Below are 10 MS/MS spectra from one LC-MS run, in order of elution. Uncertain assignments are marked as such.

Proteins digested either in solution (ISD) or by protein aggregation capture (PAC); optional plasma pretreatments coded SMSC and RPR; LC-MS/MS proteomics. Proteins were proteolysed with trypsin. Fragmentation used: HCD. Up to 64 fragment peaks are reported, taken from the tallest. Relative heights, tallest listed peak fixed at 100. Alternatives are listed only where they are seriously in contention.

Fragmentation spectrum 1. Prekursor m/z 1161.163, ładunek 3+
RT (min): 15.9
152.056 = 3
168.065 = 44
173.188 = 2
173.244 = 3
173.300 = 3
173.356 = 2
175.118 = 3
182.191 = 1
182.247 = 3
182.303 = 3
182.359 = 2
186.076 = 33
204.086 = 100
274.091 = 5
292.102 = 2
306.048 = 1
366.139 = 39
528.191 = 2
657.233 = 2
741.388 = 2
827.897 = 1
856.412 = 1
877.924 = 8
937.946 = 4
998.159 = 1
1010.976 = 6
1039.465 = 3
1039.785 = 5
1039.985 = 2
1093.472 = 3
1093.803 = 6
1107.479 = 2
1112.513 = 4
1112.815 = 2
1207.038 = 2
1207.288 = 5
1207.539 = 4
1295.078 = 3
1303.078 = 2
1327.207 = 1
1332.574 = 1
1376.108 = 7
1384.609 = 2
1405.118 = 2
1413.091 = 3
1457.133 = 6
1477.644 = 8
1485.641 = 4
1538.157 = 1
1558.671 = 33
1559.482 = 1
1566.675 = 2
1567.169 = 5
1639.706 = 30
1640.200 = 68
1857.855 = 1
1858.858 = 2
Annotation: no assignments
Putative peptide: no confident match

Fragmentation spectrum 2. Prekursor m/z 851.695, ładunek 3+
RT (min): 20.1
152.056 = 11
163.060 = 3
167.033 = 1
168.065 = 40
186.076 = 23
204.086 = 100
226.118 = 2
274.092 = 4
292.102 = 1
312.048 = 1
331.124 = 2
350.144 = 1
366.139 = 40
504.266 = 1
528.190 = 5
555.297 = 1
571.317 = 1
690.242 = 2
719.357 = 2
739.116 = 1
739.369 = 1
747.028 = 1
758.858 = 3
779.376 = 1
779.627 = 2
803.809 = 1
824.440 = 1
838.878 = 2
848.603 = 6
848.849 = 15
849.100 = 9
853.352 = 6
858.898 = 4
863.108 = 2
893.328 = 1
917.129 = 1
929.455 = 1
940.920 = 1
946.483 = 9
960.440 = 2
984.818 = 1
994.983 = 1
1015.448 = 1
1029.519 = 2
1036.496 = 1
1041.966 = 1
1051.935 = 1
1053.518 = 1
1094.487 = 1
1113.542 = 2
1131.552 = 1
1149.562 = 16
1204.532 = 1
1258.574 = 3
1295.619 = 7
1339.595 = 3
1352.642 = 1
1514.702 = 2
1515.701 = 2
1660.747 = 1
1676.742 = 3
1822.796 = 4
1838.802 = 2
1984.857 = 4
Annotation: 504.266 [y(4)]; 719.357 [y(6) +SQ]; 168.065 [ox HexNAc-2H2O]; 186.076 [ox HexNAc-H2O]; 204.086 [ox HexNAc]; 366.139 [ox HexHexNAc]; 528.190 [ox Hex2HexNAc]; 838.878 [Y4^2]; 946.483 [Y0]; 1149.562 [Y1]; 1295.619 [Y1+Fuc]; 1352.642 [Y2]; 1514.702 [Y3]; 1676.742 [Y4]; 1838.802 [Y5]; 331.124 [internal-SQD]; 1515.701 [Y3 13C]
Putative peptide: NISQDLEK plus an N-glycan near 1607 Da; its composition is open
Conf.: fairly confident, 90%

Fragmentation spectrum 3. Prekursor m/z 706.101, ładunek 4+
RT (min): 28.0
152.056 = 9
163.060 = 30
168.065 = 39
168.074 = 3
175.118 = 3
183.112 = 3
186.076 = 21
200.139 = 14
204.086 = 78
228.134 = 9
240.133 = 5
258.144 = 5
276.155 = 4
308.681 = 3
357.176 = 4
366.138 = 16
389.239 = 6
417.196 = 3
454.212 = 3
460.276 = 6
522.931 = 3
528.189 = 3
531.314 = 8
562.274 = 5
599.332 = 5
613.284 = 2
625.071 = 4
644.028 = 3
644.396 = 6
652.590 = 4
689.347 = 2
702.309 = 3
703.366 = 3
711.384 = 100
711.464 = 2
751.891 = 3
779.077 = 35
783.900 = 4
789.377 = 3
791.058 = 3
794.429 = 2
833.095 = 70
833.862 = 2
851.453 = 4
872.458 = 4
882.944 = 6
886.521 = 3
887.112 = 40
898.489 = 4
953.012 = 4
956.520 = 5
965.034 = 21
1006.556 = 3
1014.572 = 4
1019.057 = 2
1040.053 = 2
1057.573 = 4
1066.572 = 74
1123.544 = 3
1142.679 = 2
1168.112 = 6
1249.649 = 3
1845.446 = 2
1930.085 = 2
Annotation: 276.155 [y(2) +EK]; 389.239 [y(3) +L]; 460.276 [y(4) +A]; 531.314 [y(5) +A]; 644.396 [y(6) +L]; 886.521 [y(8) +EI]; 1014.572 [y(9) +Q]; 1142.679 [y(10) +K]; 228.134 [b(2) +NL]; 357.176 [b(3) +E]; 258.144 [y(2)-H2O]; 200.139 [a(2)]; 168.065 [ox HexNAc-2H2O]; 186.076 [ox HexNAc-H2O]; 204.086 [ox HexNAc]; 366.138 [ox HexHexNAc]; 528.189 [ox Hex2HexNAc]; 625.071 [Y3^4]; 711.384 [Y1^3]; 779.077 [Y2^3]; 833.095 [Y3^3]; 887.112 [Y4^3]; 965.034 [Y0^2]; 1066.572 [Y1^2]; 1168.112 [Y2^2]
Putative peptide: NLEKN[Glycan:HexNAc2Hex3]STKQEILAALEK
Conf.: fairly confident, 90%
Modifications: an N-glycan of composition HexNAc2Hex3 on N5
Molecular formula: C117H201N25O54
Calculated mass: 2820.3751 Da
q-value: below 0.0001

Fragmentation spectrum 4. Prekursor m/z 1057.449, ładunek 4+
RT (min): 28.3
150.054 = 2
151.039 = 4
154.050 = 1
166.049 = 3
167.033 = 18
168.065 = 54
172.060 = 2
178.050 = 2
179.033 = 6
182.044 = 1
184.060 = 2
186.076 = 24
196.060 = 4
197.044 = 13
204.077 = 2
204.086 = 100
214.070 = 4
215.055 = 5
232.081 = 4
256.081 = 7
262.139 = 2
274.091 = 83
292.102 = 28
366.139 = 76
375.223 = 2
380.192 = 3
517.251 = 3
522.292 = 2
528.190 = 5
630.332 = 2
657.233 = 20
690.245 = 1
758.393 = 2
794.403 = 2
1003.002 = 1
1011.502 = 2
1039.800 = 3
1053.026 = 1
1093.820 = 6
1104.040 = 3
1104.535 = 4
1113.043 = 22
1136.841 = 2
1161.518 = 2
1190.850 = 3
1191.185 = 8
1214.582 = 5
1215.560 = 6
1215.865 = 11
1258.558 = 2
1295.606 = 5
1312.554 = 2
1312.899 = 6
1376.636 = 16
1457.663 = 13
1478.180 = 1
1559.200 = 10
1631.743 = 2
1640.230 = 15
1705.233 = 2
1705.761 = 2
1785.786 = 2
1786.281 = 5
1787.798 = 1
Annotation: 262.139 [y(2) +DK]; 375.223 [y(3) +L]; 522.292 [y(4) +F]; 794.403 [y(7) +SNA]; 380.192 [b(3) +ELH]; 517.251 [b(4) +H]; 630.332 [b(5) +L]; 758.393 [b(6) +Q]; 168.065 [ox HexNAc-2H2O]; 186.076 [ox HexNAc-H2O]; 204.086 [ox HexNAc]; 274.091 [ox NeuAc-H2O]; 292.102 [ox NeuAc]; 366.139 [ox HexHexNAc]; 528.190 [ox Hex2HexNAc]; 657.233 [ox HexHexNAcNeuAc]; 1011.502 [Y0^2]; 1113.043 [Y1^2]; 1214.582 [Y2^2]; 1295.606 [Y3^2]; 1376.636 [Y4^2]; 1457.663 [Y5^2]
Putative peptide: ELHHLQEQN[Glycan:HexNAc4Hex5NeuAc2]VSNAFLDK
Conf.: fairly confident, 90%
Modifications: an N-glycan of composition HexNAc4Hex5NeuAc2 on N9
Molecular formula: C172H272N32O90
Calculated mass: 4225.7691 Da
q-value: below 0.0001

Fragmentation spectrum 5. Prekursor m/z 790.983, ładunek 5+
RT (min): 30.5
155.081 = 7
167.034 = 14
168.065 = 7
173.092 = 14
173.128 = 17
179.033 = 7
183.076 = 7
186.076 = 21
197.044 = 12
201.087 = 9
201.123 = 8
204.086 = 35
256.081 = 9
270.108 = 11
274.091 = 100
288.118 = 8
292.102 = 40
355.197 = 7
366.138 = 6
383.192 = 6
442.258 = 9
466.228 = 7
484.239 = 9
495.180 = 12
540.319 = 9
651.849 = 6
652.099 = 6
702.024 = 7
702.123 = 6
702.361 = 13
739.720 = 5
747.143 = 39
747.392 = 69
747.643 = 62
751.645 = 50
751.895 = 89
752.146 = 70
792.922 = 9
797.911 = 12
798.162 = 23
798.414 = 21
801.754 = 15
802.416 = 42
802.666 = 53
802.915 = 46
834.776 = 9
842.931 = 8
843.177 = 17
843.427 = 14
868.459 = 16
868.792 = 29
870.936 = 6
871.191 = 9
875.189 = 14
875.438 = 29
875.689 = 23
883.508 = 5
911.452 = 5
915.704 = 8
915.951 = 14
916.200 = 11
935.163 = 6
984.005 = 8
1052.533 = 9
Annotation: no assignments
Putative peptide: no peptide assigned

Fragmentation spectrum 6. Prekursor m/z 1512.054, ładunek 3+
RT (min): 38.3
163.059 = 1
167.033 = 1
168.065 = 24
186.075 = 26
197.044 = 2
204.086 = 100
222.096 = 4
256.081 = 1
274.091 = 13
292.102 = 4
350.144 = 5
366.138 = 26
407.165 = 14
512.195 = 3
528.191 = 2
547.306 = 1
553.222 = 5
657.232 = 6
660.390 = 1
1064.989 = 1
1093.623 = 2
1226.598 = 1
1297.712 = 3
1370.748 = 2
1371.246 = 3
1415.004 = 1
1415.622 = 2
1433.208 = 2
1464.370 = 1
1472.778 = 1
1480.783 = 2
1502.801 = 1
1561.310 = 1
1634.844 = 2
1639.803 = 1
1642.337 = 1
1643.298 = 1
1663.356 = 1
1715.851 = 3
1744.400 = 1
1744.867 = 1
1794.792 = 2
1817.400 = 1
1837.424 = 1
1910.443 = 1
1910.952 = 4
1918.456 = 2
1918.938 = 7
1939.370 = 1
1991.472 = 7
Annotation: no assignments
Putative peptide: unknown

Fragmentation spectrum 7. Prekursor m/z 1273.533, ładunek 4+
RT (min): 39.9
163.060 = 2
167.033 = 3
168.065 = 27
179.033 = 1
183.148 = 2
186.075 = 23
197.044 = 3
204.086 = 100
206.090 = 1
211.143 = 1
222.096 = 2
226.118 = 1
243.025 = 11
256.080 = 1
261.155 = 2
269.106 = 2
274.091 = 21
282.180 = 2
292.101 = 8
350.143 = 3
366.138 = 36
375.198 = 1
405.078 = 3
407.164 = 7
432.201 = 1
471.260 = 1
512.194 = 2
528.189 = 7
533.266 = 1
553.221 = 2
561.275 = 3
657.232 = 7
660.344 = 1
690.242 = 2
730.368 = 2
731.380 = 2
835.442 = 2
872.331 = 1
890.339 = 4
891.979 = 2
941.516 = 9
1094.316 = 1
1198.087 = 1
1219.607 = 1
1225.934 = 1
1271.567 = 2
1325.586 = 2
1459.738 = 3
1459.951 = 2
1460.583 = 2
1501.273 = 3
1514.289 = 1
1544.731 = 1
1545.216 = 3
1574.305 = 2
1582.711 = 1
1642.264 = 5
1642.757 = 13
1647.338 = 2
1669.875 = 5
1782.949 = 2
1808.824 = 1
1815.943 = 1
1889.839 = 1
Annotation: no assignments
Putative peptide: not identified

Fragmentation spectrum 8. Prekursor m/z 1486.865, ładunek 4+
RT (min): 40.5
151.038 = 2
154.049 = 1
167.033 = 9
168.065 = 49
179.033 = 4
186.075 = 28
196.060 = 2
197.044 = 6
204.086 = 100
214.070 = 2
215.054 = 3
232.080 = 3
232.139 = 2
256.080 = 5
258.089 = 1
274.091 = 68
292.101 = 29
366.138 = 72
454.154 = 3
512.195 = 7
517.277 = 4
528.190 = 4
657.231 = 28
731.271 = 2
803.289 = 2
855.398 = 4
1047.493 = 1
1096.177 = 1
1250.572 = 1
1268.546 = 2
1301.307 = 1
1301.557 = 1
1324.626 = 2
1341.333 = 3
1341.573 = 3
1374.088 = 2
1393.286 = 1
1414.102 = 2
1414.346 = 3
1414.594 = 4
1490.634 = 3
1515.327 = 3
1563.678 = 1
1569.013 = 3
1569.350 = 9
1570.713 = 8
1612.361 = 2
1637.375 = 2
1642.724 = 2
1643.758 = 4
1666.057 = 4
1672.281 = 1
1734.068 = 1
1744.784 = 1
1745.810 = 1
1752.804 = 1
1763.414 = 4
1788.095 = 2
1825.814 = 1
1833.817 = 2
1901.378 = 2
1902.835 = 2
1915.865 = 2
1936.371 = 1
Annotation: no assignments
Putative peptide: none found

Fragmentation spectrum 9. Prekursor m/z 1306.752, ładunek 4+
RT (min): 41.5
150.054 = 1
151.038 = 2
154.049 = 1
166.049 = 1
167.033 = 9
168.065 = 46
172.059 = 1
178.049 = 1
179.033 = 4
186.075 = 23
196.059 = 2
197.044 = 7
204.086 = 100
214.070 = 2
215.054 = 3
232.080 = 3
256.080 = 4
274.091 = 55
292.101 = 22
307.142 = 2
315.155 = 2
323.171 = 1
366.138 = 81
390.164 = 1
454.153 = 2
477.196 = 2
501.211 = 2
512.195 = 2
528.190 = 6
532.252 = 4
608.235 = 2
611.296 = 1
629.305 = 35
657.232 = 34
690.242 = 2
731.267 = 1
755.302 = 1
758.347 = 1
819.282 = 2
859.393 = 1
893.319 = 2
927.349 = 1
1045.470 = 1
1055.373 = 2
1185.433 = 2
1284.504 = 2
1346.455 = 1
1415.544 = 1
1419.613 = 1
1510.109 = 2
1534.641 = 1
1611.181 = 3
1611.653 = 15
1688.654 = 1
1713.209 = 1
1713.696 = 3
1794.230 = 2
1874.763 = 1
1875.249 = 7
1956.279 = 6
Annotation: no assignments
Putative peptide: unassigned

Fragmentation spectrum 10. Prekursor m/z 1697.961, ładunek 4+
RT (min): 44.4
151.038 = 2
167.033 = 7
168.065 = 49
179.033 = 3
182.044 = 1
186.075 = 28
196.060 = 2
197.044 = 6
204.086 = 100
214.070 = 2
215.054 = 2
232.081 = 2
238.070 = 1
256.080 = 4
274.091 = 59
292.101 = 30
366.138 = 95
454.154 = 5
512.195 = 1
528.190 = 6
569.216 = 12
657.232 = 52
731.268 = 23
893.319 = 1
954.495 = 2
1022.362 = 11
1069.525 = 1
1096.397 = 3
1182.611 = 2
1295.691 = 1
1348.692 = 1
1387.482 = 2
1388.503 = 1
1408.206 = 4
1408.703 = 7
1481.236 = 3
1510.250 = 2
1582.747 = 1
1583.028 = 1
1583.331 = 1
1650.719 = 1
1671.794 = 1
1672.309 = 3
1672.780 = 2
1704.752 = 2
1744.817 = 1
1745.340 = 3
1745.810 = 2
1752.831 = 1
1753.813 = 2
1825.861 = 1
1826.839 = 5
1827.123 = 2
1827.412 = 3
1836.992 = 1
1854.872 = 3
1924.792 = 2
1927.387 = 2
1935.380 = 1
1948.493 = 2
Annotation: no assignments
Putative peptide: none found